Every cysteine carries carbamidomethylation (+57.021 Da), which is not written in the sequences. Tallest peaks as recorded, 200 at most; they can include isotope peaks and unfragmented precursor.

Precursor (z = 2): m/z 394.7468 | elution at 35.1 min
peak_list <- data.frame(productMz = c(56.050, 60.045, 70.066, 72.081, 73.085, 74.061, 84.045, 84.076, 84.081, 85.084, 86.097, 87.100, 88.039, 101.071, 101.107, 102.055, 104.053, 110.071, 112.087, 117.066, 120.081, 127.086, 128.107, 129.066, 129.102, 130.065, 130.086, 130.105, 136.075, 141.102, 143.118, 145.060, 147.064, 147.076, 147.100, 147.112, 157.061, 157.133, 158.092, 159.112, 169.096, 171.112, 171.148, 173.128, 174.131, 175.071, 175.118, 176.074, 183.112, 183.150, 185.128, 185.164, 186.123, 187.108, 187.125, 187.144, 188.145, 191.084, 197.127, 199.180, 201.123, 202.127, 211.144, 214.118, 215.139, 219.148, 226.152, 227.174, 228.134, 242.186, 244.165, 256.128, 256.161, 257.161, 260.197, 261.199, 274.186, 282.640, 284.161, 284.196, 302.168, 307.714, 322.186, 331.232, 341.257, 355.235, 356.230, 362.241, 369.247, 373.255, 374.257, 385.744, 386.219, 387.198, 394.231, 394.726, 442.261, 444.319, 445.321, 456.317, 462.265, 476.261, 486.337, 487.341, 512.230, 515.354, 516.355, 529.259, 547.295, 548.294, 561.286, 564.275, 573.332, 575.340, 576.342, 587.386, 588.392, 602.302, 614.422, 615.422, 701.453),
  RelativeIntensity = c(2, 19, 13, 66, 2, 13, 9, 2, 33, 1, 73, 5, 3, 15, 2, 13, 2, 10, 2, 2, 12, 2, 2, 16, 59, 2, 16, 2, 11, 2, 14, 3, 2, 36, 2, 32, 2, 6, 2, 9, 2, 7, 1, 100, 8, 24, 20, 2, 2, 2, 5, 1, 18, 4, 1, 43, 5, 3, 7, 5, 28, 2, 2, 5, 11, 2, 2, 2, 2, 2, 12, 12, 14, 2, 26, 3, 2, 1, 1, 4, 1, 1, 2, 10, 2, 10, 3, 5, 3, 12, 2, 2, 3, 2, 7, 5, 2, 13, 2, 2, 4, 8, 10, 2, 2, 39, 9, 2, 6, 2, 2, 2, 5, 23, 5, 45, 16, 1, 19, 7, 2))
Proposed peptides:
1. SSVALAIK, 0.99
Monoisotopic mass: 787.4804 Da
Precursor error: -1.7 ppm
Matched intensity: 44%
Bonds covered: 7 of 7
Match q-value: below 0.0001
Protein match: Phosrestin-1 (A0A7M7GE38)
Protein positions: 168-175
Species: Nasonia vitripennis
Measured neutral mass: 787.479 Da
Order not shown by the fragments: none
Matched peaks: imm. L/I = 86.097, imm. V = 72.081, y1-H2O = 129.102, y5 = 515.354, a2 = 147.076, imm. K-NH3 = 84.081, y1 = 147.112, y2 = 260.197, b2 = 175.071, a1 = 60.045, y6 = 614.422, y1-NH3 = 130.086, y4 = 444.319, b3-H2O = 256.128, y3 = 331.232, internal-VALA = 355.235, y5 M+1 = 516.355, y6 M+1 = 615.422, imm. L/I M+1 = 87.100, internal-VAL = 284.196, y2 M+1 = 261.199, internal-ALAI = 369.247, y1-H2O M+1 = 130.105, imm. K = 101.107, y2-H2O = 242.186, y7 = 701.453, imm. V M+1 = 73.085, precursor-H2O++ = 385.744, b2-H2O = 157.061, b2 M+1 = 176.074, y4 M+1 = 445.321, y6++ = 307.714, imm. K-NH3 M+1 = 85.084
Further peaks fit a co-eluting peptide: TVTIVVR, charge 2, m/z 394.26; its peaks: y1 = 175.118, b2 = 201.123, y2 = 274.186, b3 = 302.168, y3 = 373.255, y4 = 486.337, y5 = 587.386

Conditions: Sampled organism(s): Nasonia vitripennis. The digest was prepared with trypsin. Instrument: Q Exactive HF.